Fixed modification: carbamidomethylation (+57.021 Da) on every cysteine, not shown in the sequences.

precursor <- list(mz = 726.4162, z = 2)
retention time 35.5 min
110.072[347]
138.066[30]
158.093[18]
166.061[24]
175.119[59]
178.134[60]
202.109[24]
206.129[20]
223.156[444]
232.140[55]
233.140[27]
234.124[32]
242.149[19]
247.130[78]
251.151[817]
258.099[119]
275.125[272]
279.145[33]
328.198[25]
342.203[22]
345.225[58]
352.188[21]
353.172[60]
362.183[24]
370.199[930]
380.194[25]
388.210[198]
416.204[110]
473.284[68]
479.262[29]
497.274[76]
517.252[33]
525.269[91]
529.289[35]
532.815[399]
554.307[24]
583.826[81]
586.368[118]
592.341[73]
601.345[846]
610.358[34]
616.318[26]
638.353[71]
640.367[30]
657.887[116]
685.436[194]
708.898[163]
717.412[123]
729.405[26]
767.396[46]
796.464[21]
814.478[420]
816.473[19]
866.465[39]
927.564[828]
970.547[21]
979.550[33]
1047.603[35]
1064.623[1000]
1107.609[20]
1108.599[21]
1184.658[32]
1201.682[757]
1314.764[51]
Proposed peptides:
  HLHHLEVLQLGR: 99%
PTMs: none | Bonds covered: 11 of 11 | Taxon: Homo sapiens | Measured neutral mass: 1450.818 Da
Fragment annotation: 110.072: immonium H | 158.093: y1-NH3+ | 175.119: y1+ | 223.156: a2+ | 232.140: y2+ | 233.140: b2-H2O+ | 242.149: internal LQ | 247.130: internal HH-CO | 251.151: b2+ | 275.125: internal HH | 328.198: y3-NH3+ | 342.203: internal LEV | 345.225: y3+ | 362.183: internal HLE-H2O | 370.199: b3-H2O+ | 380.194: internal HLE | 388.210: b3+ | 473.284: y4+ | 479.262: internal HLEV | 497.274: a4+ | 517.252: internal HHLE | 525.269: b4+ | 532.815: y9++ | 554.307: b9++ | 586.368: y5+ | 592.341: y10-H2O++ | 601.345: y10++ | 610.358: a5+ | 638.353: b5+ | 657.887: y11++ | 685.436: y6+ | 717.412: precursor-H2O++ | 767.396: b6+ | 796.464: y7-H2O+ | 814.478: y7+ | 866.465: b7+ | 927.564: y8+ | 979.550: b8+ | 1047.603: y9-NH3+ | 1064.623: y9+ | 1107.609: b9+ | 1184.658: y10-NH3+ | 1201.682: y10+ | 1314.764: y11+

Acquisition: The material is from Homo sapiens. Protease used: trypsin. Spectra were acquired by HCD fragmentation.